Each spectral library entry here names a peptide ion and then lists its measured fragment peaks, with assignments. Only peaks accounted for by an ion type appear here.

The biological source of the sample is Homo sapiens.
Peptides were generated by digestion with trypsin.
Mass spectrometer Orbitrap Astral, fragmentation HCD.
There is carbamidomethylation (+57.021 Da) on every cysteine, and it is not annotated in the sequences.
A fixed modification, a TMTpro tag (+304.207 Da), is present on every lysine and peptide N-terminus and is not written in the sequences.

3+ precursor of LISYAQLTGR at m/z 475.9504
112.09 3 R-NH3 immonium
136.08 100 Y immonium
157.11 2 y1-H2O
158.09 7 y1-NH3
159.08 3 TG internal
175.12 33 y1
200.10 13 AQ internal
215.11 7 y2-NH3
232.14 9 y2
235.11 2 YA internal
270.15 7 y7^3+
305.21 14 whole tag
316.16 6 y3-NH3
333.19 25 y3
390.30 15 a1
418.30 66 b1
446.27 35 y4
531.38 42 b2
556.32 14 y5-H2O
557.30 12 y5-NH3
574.33 49 y5
600.40 35 b3-H2O
618.41 52 b3
627.35 4 y6-H2O
628.34 5 y6-NH3
645.37 17 y6
781.47 29 b4
808.43 3 y7
852.52 9 b5
895.46 10 y8
980.58 6 b6
ID confidence: 99%

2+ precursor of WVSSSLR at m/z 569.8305
112.09 10 R-NH3 immonium
158.09 34 y1-NH3
159.09 22 W immonium
175.12 100 y1
271.18 19 y2-NH3
288.20 10 y2
305.21 14 whole tag
358.21 5 y3-NH3
444.26 5 y4-H2O
445.24 9 y4-NH3
462.27 8 y4
463.30 8 a1
491.29 26 b1
549.30 27 y5
590.36 22 b2
648.37 17 y6
659.38 10 b3-H2O
677.39 9 b3
746.41 8 b4-H2O
764.42 11 b4
833.45 11 b5-H2O
851.46 17 b5
ID confidence: 98%